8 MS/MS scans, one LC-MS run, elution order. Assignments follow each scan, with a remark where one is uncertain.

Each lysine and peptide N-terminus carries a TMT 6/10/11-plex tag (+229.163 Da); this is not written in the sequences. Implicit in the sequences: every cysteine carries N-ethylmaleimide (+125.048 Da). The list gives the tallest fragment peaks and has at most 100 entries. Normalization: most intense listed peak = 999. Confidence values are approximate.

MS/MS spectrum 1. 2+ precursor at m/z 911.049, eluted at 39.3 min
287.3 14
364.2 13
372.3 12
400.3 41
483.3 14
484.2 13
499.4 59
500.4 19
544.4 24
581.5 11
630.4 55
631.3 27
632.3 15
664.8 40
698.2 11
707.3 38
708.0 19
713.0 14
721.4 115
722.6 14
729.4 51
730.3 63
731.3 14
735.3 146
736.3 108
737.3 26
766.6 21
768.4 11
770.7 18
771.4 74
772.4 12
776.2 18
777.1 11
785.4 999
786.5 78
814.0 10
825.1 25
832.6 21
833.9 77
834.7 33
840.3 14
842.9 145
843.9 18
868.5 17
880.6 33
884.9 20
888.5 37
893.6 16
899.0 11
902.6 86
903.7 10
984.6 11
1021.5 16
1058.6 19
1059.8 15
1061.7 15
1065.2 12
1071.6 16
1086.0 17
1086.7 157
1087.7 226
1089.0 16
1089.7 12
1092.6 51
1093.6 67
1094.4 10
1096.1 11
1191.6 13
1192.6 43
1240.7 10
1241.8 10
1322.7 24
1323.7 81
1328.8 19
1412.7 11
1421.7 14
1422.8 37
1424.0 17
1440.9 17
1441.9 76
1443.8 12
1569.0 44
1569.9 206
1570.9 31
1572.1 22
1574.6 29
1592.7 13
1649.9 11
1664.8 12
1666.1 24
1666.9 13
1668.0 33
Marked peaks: {"y7": 735.3, "y8": 1092.6, "y10": 1322.7, "b2": 400.3, "b3": 499.4, "b4": 630.4, "b5": 729.4, "b6": 1086.7, "b10++": 721.4, "b11": 1569.0, "b11++": 785.4, "b12": 1666.1, "b10-H2O": 1422.8, "b3 13C": 500.4, "b4 13C": 631.3, "b10-H2O 13C": 1424.0, "b12 13C": 1666.9}
ID: GLVMVKPGSIQPH 99%
Modified residues: only the fixed ones | Cleavage: one end was not made by the enzyme

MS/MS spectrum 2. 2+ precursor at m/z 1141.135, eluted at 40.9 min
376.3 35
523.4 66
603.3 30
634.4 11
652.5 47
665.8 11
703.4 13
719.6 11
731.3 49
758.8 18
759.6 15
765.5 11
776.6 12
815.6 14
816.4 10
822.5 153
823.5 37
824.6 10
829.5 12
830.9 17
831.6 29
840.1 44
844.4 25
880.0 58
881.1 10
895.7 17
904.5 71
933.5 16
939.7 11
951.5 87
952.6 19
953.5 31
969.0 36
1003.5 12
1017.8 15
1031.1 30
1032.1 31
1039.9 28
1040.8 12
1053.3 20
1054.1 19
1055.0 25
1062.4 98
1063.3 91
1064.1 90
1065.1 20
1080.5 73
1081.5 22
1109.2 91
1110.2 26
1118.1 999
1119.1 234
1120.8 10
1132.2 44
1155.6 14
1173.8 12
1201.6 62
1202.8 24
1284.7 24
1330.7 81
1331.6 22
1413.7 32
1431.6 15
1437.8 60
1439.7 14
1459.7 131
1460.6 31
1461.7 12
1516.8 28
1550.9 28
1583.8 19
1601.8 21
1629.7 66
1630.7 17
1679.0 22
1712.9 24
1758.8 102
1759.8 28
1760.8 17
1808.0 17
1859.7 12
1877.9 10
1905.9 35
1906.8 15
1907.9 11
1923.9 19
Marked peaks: {"y1": 376.3, "y2": 523.4, "y3": 652.5, "y5": 822.5, "y6": 951.5, "y7": 1080.5, "y8": 1437.8, "y9": 1550.9, "y10": 1679.0, "y10++": 840.1, "y11++": 904.5, "y12++": 969.0, "b3": 603.3, "b4": 731.3, "b5": 844.4, "b6": 1201.6, "b7": 1330.7, "b8": 1459.7, "b9": 1516.8, "b10": 1629.7, "b11": 1758.8, "b11++": 880.0, "b12": 1905.9, "b12++": 953.5, "a10": 1601.8, "prec-H2O++": 1132.2, "y5 13C": 823.5, "y6 13C": 952.6, "y7 13C": 1081.5, "b7 13C": 1331.6, "b8 13C": 1460.6, "b10 13C": 1630.7, "b11 13C": 1759.8, "b12 13C": 1906.8}
ID: S[Formyl]EEQLKEEGIEFK 90%
Modified residues: formylation on S1

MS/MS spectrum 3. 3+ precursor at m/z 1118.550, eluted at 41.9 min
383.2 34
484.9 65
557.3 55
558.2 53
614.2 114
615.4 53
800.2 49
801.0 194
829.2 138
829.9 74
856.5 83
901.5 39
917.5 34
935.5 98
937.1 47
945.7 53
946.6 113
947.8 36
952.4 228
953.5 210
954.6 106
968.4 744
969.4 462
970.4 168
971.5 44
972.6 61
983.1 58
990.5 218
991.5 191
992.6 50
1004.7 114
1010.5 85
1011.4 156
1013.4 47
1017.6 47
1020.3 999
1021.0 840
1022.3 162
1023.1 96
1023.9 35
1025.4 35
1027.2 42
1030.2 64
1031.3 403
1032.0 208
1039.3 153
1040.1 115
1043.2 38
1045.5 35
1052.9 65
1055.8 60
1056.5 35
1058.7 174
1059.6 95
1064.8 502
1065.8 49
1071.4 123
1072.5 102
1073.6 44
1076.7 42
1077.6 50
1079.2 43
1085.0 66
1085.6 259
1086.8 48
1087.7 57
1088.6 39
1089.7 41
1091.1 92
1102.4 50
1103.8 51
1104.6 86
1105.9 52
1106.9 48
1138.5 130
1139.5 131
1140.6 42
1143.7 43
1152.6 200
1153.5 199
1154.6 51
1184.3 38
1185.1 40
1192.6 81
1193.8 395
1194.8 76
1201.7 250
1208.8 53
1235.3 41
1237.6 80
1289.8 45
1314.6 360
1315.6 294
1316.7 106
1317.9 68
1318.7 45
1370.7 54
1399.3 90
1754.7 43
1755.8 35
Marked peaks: {"b15++": 990.5, "y20-H2O++": 1138.5, "b23-H2O++": 1314.6}
ID: LLPEFDDSDYDDVPEEGPGAPASVMTK via the M+1 peak 40% or another sequence or form 60%

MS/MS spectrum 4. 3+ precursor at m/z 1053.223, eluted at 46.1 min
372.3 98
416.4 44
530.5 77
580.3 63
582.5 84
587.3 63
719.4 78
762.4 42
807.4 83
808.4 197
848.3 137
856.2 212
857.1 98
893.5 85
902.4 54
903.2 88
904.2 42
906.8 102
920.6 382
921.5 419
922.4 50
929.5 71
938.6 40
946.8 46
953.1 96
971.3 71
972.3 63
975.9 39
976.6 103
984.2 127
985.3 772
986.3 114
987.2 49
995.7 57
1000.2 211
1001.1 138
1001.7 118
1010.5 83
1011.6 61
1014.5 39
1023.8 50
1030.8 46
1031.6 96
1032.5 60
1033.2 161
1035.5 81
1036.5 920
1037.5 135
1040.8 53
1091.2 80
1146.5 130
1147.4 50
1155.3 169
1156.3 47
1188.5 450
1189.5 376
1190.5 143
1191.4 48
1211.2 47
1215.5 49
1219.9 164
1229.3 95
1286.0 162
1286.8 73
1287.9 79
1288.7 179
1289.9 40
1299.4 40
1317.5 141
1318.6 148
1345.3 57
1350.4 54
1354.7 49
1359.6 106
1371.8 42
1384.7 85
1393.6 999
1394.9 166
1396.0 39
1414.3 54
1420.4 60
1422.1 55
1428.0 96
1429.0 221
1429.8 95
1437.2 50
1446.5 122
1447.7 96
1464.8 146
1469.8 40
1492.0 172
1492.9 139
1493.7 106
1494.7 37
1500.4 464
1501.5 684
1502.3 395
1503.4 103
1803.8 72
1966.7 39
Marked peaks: {"y4": 587.3, "y8": 1188.5, "y9": 1317.5, "y10": 1446.5, "y11": 1803.8, "y11++": 902.4, "y12": 1966.7, "y12++": 984.2, "y13++": 1040.8, "y15++": 1155.3, "y19++": 1393.6, "y20++": 1429.0, "y20+++": 953.1, "b2": 372.3, "b4": 582.5, "b5": 719.4, "b6": 848.3, "b7": 976.6, "b11++": 856.2, "b12++": 920.6, "b13++": 985.3, "b16++": 1229.3, "b17++": 1286.0, "b18++": 1359.6, "b18+++": 906.8, "b19++": 1428.0, "b20++": 1492.0, "y11-H2O++": 893.5, "y13-H2O++": 1031.6, "y16++ or b16-H2O++": 1219.9, "y8 13C": 1189.5, "y10 13C": 1447.7}
ID: AAPIHEQTLYKEEPCYIFHQR via the M+1 peak 99%
Modified residues: only the fixed ones

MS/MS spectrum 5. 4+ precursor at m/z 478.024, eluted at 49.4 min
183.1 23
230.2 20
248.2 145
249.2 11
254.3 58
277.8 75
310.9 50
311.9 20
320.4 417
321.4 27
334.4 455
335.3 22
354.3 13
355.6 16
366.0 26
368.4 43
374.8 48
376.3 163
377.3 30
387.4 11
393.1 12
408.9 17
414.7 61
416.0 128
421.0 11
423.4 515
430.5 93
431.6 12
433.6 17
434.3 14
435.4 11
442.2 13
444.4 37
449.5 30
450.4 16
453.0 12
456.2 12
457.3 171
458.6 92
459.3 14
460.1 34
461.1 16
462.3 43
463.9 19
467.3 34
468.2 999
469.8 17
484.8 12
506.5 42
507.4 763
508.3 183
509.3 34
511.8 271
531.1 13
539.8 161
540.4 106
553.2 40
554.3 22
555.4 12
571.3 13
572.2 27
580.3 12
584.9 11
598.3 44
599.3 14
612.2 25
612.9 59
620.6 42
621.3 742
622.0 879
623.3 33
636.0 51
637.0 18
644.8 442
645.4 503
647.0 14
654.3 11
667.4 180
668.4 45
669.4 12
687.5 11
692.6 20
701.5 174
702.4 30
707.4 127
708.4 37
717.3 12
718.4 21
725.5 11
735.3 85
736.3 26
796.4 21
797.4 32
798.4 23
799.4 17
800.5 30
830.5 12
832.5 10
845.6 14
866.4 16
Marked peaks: {"y1": 376.3, "y2": 507.4, "y3": 620.6, "y8++": 539.8, "y9++": 621.3, "b2": 457.3, "b4": 667.4, "b4++": 334.4, "b5++": 416.0, "b10++": 644.8, "b11++": 701.5, "y1 13C": 377.3, "y2 13C": 508.3, "b4 13C": 668.4}
ID: VQPIYGGTNEIMK via the M+1 peak 99%
Modified residues: only the fixed ones

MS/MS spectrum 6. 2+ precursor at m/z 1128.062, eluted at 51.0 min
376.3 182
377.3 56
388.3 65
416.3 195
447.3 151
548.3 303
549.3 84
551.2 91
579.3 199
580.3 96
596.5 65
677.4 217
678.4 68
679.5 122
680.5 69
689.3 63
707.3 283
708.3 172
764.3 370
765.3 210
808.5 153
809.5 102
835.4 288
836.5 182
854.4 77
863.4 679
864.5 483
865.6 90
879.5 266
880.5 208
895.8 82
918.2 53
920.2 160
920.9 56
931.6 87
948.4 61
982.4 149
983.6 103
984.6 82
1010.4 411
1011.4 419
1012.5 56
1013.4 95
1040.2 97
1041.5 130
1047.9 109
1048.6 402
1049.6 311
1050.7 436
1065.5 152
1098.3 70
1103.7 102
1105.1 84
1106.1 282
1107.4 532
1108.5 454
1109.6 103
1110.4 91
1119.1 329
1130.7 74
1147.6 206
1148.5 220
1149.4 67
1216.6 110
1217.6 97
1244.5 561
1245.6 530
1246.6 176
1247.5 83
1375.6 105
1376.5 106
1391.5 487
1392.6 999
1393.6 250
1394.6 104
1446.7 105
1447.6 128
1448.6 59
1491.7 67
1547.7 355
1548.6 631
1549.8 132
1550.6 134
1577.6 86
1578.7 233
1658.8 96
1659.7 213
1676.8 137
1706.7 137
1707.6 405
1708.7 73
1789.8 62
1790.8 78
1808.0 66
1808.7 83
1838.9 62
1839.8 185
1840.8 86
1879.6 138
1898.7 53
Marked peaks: {"y1": 376.3, "y2": 447.3, "y3": 548.3, "y4": 677.4, "y5": 808.5, "y6": 879.5, "y7": 1107.4, "y8": 1244.5, "y9": 1391.5, "y11": 1547.7, "y13": 1838.9, "y13++": 920.2, "b2": 416.3, "b3": 579.3, "b4": 707.3, "b5": 764.3, "b6": 863.4, "b7": 1010.4, "b8": 1147.6, "b9": 1375.6, "b10": 1446.7, "b11": 1577.6, "b12": 1706.7, "b4-H2O": 689.3, "b13-H2O": 1789.8, "b13-NH3": 1790.8, "a2": 388.3, "a3": 551.2, "a6": 835.4, "y1 13C": 377.3, "y3 13C": 549.3, "b3 13C": 580.3, "y4 13C": 678.4, "b5 13C": 765.3, "y5 13C": 809.5, "b6 13C": 864.5, "y7 13C": 1108.5, "y8 13C": 1245.6, "b9 13C": 1376.5}
ID: GEYQGVFHCAMETAK via the M+1 peak 99%
Modified residues: only the fixed ones

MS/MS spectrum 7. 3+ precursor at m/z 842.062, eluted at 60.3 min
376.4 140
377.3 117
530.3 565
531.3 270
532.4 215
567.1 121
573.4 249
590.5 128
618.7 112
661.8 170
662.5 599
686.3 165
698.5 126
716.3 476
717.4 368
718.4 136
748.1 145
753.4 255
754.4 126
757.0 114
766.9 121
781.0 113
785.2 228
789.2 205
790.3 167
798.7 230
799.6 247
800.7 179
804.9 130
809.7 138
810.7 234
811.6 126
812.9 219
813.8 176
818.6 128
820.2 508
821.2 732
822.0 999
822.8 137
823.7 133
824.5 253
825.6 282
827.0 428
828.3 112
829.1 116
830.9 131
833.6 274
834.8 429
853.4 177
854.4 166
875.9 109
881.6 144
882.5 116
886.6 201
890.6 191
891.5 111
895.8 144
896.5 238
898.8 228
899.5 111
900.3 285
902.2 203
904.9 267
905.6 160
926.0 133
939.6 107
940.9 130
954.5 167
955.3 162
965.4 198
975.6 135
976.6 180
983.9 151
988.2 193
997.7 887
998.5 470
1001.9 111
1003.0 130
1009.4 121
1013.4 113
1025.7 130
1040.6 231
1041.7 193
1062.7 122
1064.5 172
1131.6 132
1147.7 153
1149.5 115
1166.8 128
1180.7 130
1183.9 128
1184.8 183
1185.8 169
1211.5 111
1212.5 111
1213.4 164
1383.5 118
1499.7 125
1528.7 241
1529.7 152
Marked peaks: {"y5": 530.3, "y6": 716.3, "y7": 853.4, "y8": 954.5, "y11": 1211.5, "y14++": 812.9, "b2": 573.4, "b3": 686.3, "b6": 1062.7, "b7": 1149.5, "b14++": 997.7, "b7-H2O": 1131.6, "b12-H2O++": 827.0, "y5 13C": 531.3}
ID: CDLVNYSYGEATHWPNSGR via the M+1 peak 99%
Modified residues: only the fixed ones

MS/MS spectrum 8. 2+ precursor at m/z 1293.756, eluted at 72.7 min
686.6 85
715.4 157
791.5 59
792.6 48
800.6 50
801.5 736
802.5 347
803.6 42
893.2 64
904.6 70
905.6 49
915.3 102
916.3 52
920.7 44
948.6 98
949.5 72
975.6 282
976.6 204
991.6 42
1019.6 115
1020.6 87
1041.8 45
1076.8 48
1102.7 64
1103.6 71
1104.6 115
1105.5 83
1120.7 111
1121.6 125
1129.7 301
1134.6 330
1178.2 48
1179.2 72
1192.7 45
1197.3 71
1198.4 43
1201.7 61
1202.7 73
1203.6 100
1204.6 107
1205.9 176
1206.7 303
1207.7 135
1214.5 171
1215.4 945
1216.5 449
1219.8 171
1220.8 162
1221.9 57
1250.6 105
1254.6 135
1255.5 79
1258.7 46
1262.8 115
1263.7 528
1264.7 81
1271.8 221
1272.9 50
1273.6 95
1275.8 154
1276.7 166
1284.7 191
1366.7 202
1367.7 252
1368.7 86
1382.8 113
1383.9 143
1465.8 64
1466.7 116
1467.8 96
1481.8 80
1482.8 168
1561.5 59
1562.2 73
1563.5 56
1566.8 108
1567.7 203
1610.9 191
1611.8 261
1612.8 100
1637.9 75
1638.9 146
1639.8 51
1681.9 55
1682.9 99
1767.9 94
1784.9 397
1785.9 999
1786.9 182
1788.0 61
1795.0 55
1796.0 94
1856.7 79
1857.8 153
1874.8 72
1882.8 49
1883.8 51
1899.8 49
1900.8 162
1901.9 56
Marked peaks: {"y5": 791.5, "y6": 904.6, "y7": 975.6, "y8": 1104.6, "y9": 1203.6, "y10": 1366.7, "y11": 1465.8, "y12": 1566.8, "y13": 1637.9, "y14": 1784.9, "y14++": 893.2, "b2": 686.6, "b3": 801.5, "b4": 948.6, "b5": 1019.6, "b6": 1120.7, "b7": 1219.8, "b8": 1382.8, "b9": 1481.8, "b10": 1610.9, "b11": 1681.9, "b12": 1795.0, "b14++": 1134.6, "y14-NH3": 1767.9, "y15-NH3": 1882.8, "b6-H2O": 1102.7, "b6-NH3": 1103.6, "b7-H2O": 1201.7, "b7-NH3": 1202.7, "a4": 920.7, "a5": 991.6, "b3 13C": 802.5, "y6 13C": 905.6, "b4 13C": 949.5, "y7 13C": 976.6, "b5 13C": 1020.6, "y8 13C": 1105.5, "b7 13C": 1220.8, "y15-NH3 13C": 1883.8}
ID: VKDFATVYVEAIKDSGR via the M+1 peak 99%
Modified residues: only the fixed ones

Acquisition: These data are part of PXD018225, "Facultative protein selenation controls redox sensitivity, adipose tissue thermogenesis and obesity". Sample from Mus musculus. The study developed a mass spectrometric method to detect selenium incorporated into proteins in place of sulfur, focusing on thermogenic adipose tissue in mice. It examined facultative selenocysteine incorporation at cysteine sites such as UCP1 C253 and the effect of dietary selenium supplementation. Proteins were cut into peptides with trypsin. Instrument: LTQ Orbitrap Velos, CID. The fragment scans are low resolution (about ±0.5 m/z).